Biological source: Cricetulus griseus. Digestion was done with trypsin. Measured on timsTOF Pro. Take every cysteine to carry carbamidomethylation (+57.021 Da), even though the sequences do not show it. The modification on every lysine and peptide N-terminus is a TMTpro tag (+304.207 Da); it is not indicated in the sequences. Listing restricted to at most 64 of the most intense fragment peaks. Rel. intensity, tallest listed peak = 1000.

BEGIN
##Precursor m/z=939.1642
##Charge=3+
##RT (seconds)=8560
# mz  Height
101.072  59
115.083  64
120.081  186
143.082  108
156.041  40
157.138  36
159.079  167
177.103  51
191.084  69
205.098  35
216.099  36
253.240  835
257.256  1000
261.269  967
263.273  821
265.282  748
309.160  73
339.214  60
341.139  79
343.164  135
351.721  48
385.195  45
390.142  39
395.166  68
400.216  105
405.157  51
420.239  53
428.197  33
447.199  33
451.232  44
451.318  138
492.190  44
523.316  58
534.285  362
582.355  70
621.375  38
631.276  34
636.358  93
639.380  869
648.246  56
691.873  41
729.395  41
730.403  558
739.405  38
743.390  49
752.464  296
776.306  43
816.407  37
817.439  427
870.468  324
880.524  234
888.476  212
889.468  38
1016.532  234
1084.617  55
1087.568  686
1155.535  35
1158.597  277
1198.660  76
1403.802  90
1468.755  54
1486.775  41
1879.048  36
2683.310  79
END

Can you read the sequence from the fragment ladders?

In neutral form, the 3+ precursor at m/z 939.1642 has a mass of 2814.471 Da.

Take water plus a proton (19.018) as the start and read the y series from the C-terminus:
y1 451.318: +432.300 = K(+304.21)
y2 582.355: +131.037 = M
y3 639.380: +57.025 = G
y4 752.464: +113.084 = L/I
y5 880.524: +128.060 = Q
y7 1084.617: +204.093 = a gap that may be F + G (this step gives no order)
y8 1198.660: +114.043 = N
Whole peptide (MH+) minus the last y ion: 1616.82 = residues not identified by this step

b-ion series, N-terminus onward, starting at 1.007 (a proton):
b1 420.239: +419.232 = D with the terminal +304.21
b2 534.285: +114.046 = N
b4 730.403: +196.118 = a gap that may be P + V (this step gives no order)
b5 817.439: +87.036 = S
b6 888.476: +71.037 = A
b7 1016.532: +128.056 = Q
b8 1087.568: +71.036 = A
b9 1158.597: +71.029 = A
b 1486.775: +328.178 = residues not identified by this step

From b 1486.775, y 1198.660 and the neutral mass: 131.05 = M

So far the sequence reads DN[196.118]SAQAA[328.178]MN[204.093]QLGMK, with masses in place of the unread parts. Mass does not tell L from I, so L stands for either.

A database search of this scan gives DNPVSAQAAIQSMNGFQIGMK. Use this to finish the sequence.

Gap 196.118 -> PV (196.121)
Gap 328.178 -> IQS (328.175)
Gap 204.093 -> GF (204.090)
Its calculated mass is 2814.465 Da, and the precursor gives 2814.471.

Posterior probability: 99%
Interpreted peaks: 101.072 = immonium Q; 120.081 = immonium F; 143.082 = internal AA; 177.103 = internal GF-CO; 205.098 = internal GF; 216.099 = internal QS; 390.142 = internal SMNG; 400.216 = internal AIQS; 420.239 = b1; 447.199 = internal NGFQ; 451.318 = y1; 534.285 = b2; 582.355 = y2; 639.380 = y3; 730.403 = b4; 752.464 = y4; 817.439 = b5; 870.468 = b6-H2O; 880.524 = y5; 888.476 = b6; 1016.532 = b7; 1084.617 = y7; 1087.568 = b8; 1158.597 = b9; 1198.660 = y8; 1468.755 = b12-H2O; 1486.775 = b12